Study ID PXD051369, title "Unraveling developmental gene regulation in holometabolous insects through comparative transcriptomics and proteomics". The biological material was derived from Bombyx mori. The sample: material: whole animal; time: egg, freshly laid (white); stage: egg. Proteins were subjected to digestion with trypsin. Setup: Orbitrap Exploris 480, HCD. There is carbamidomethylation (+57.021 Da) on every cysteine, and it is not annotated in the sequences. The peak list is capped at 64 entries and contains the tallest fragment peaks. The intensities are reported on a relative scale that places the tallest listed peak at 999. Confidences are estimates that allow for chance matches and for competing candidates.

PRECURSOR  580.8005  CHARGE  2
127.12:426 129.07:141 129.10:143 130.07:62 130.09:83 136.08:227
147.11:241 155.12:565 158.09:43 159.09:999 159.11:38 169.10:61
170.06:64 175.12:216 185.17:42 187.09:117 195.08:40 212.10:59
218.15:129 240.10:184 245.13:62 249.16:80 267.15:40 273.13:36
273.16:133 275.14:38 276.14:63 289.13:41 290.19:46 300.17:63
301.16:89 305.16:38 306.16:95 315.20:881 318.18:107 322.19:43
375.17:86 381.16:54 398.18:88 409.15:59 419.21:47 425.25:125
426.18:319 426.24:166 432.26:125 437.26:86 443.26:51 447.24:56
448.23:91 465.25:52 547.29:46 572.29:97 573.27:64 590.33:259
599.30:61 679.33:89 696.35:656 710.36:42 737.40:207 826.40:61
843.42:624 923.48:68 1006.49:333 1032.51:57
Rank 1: [Delta:H(2)C(2)]-KYFPYNFR [0.90]
PTMs: an acetaldehyde adduct on the N-terminus
Precursor error: +4.3 ppm
Backbone bonds with an ion: 6 of 7
Identified fragments:
- a1, 127.12
- Imm-Y, 136.08
- b1, 155.12
- y1-NH3, 158.09
- y1, 175.12
- int. FP, 245.13
- a2, 290.19
- b2-H2O, 300.17
- b2-NH3, 301.16
- y2-NH3, 305.16
- b2, 318.18
- y2, 322.19
- int. PYN, 375.17
- y3-NH3, 419.21
- a3, 437.26
- b3-H2O, 447.24
- b3-NH3, 448.23
- b3, 465.25
- p-NH3^2, 572.29
- y4, 599.30
- y5-NH3, 679.33
- y5, 696.35
- y6, 843.42
- y7, 1006.49